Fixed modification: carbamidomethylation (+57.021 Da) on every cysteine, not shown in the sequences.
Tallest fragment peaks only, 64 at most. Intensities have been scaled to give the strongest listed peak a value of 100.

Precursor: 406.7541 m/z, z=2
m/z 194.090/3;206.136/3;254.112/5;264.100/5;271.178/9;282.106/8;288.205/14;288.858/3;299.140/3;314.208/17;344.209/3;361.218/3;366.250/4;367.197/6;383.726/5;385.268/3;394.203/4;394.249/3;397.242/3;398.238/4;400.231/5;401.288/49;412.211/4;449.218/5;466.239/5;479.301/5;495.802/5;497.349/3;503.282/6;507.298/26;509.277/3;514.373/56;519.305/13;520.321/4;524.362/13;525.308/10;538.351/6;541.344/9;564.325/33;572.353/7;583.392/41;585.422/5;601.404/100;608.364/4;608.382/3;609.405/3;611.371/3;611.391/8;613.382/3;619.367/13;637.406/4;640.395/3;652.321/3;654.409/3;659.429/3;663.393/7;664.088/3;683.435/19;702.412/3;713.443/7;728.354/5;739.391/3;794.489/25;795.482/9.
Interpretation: SNPILLR (about even, 55%)
Neutral mass: 811.494 Da
Matched peaks:
288.205,y2
401.288,y3
514.373,y4
299.140,b3
412.211,b4
525.308,b5
271.178,y2-17
497.349,y4-17
282.106,b3-17
394.203,b4-18
507.298,b5-18
398.238,parent-17^2

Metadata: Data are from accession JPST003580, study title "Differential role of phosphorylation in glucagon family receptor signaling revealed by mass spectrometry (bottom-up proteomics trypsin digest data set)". The origin of the sample is Homo sapiens. The sample: strain: FreeStyle 293-F; material: cells; treatment: vehicle (DMSO); time: 10 min. Protease used: trypsin.